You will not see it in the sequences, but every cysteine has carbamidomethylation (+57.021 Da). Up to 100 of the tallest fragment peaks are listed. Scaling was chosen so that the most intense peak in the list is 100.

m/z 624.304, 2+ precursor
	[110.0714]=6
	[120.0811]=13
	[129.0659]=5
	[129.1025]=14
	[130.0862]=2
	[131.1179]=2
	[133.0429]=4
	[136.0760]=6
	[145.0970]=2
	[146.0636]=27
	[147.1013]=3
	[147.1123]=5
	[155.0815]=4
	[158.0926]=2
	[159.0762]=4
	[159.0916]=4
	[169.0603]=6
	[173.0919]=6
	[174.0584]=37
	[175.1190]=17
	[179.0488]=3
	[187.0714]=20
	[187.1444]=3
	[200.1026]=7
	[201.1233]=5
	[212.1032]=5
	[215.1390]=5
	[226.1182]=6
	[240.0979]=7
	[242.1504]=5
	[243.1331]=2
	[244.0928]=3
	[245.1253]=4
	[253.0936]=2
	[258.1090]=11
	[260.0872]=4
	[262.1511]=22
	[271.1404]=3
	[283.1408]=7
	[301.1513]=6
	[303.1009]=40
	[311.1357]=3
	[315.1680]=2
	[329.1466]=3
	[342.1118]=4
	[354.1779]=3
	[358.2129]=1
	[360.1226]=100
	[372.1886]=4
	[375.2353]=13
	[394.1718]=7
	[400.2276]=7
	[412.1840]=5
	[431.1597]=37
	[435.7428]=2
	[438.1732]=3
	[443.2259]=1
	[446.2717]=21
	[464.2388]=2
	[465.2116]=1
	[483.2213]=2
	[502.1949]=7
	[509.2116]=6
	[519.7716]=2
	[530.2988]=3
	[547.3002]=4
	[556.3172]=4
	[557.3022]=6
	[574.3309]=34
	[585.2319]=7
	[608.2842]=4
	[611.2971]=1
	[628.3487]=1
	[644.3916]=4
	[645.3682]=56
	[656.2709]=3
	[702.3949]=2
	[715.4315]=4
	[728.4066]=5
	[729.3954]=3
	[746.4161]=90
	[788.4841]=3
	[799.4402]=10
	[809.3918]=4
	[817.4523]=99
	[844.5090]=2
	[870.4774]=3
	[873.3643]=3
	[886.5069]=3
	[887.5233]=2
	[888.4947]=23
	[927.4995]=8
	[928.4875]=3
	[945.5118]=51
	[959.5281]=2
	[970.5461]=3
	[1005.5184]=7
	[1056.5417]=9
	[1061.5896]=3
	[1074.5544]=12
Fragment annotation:
- y1 +R, 175.1190
- y2 +S, 262.1511
- y3 +L, 375.2353
- y4 +A, 446.2717
- y5 +Q, 574.3309
- y6 +A, 645.3682
- y7 +T, 746.4161
- y8 +A, 817.4523
- y9 +A, 888.4947
- y10 +G, 945.5118
- y11 +E, 1074.5544
- b1 +[+42.0106]-M, 174.0584
- b2 +E, 303.1009
- b3 +G, 360.1226
- b4 +A, 431.1597
- b5 +A, 502.1949
- y1-NH3, 158.0926
- y2-NH3, 245.1253
- y3-NH3, 358.2129
- y5-H2O, 556.3172
- y5-NH3, 557.3022
- y7-H2O, 728.4066
- y7-NH3, 729.3954
- y8-H2O, 799.4402
- y8-H2O²⁺, 400.2276
- y9-H2O, 870.4774
- y9-H2O²⁺, 435.7428
- y10-H2O, 927.4995
- y10-NH3, 928.4875
- y11-H2O, 1056.5417
- b3-H2O, 342.1118
- b6-H2O, 585.2319
- b7-H2O, 656.2709
- a1, 146.0636
- internal GA, 129.0659
- internal AT-CO, 145.0970
- internal AT-H2O, 155.0815
- internal EG-CO, 159.0762
- internal EG-H2O, 169.0603
- internal AT, 173.0919
- internal EG, 187.0714
- internal AQ, 200.1026
- internal LS, 201.1233
- internal EGA-H2O, 240.0979
- internal EGA, 258.1090
- internal AQA, 271.1404
- internal TAQ-H2O, 283.1408
- internal TAQ, 301.1513
- internal AATA, 315.1680
- internal EGAA, 329.1466
- internal ATAQ, 372.1886
Likeliest peptide: [+42.0106]-MEGAATAQALSR, probability 99%
Monoisotopic mass: 1246.5976 Da; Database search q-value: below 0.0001; Protein match: 6-phosphogluconate dehydrogenase, decarboxylating (LOC101263001, A0A3Q7JBP6); Protein positions: 1-12; Species: Solanum lycopersicum

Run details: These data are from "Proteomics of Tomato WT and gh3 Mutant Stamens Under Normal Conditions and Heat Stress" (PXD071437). Sampled organism(s): Solanum lycopersicum. The sample: strain: Micro-Tom; material: stamens from 10 mm floral buds. Proteins were digested with trypsin. Mass spectrometer used: Q Exactive.